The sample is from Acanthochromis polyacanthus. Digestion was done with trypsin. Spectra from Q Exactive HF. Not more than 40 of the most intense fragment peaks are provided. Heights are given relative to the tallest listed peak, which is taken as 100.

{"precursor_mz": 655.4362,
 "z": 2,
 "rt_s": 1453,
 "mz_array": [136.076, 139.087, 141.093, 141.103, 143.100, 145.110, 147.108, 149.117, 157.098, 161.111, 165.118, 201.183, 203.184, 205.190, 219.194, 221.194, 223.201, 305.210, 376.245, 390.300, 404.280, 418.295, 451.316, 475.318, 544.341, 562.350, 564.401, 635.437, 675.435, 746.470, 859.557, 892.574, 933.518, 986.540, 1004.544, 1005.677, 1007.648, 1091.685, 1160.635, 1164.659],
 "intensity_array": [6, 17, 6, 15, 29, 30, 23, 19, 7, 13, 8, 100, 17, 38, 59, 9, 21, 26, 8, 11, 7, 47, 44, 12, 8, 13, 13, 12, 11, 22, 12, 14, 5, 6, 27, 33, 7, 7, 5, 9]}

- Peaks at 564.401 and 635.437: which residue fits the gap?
  The gap equals 71.036 and corresponds to alanine (A), which has a residue mass of 71.037.

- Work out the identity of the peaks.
  451.316 y1 | 564.401 y2 | 635.437 y3 | 892.574 y6 | 418.295 b1 | 475.318 b2 | 562.350 b3 | 675.435 b4 | 746.470 b5 | 859.557 b6 | 544.341 b3-H2O | 390.300 a1 | 305.210 tag ion

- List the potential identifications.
  [iTRAQ8plex]-LGSIAIK[iTRAQ8plex] 99%

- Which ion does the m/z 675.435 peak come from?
  At m/z 675.435: b4, corresponding to the first 4 residues (LGSI), charge 1+.

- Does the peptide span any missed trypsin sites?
  It has none.